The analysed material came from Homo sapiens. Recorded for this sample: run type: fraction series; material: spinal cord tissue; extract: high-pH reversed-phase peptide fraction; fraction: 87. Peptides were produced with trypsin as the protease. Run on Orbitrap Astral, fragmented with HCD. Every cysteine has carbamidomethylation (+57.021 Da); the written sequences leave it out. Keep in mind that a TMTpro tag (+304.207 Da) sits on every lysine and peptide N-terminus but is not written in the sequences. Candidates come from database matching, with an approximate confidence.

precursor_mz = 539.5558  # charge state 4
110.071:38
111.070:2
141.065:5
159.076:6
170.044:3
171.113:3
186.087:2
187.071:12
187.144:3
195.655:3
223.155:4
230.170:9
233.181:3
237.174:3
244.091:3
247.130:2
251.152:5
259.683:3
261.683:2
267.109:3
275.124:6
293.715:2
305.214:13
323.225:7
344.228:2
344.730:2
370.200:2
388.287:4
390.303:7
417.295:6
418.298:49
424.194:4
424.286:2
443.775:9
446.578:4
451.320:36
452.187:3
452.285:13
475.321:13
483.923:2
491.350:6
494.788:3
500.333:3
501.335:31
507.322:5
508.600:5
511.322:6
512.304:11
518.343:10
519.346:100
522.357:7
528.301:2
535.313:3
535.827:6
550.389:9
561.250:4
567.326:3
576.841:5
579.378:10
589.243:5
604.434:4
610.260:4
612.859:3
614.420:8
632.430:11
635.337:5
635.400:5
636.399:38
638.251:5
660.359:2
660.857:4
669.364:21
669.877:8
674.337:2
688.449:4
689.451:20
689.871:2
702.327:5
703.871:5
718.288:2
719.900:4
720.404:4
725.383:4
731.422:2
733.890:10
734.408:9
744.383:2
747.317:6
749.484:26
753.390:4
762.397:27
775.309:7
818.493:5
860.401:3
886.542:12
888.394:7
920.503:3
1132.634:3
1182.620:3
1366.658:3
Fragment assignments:
- b2, 519.346
- b1, 418.298
- imm H, 110.071
- y4, 636.399
- y1, 451.320
- b2-H2O, 501.335
- y12++, 762.397
- y5, 749.484
- y10++, 669.364
- b4, 689.451
- intact tag, 305.214
- internal GE, 187.071
- y6, 886.542
- y7++, 512.304
- b3, 632.430
- y3, 579.378
- y11++, 733.890
- y6++, 443.775
- b3-H2O, 614.420
- y2, 522.357
- a1, 390.303
- a2, 491.350
- internal GE-CO, 159.076
- internal HH, 275.124
- internal HL, 251.152
- b9++, 635.337
- b10++, 703.871
- b5, 818.493
- y12+++, 508.600
- y10+++, 446.578
- y12-H2O++, 753.390
- internal HL-CO, 223.155
- a3, 604.434
- y10-NH3++, 660.857
- internal IG, 171.113
- internal GQ(deam)QH, 452.187
- internal GEG, 244.091
- internal GGA, 186.087
- internal HH-CO, 247.130
- y2++, 261.683
Candidate sequences:
  LTIGEGQ(deam)QHHLGGAK, 0.50
  LTIGEGQQ(deam)HHLGGAK, 0.50
Protein: Fibrinogen gamma chain (FGG, P02679); Taxon: Homo sapiens; Precursor neutral mass: 2154.194 Da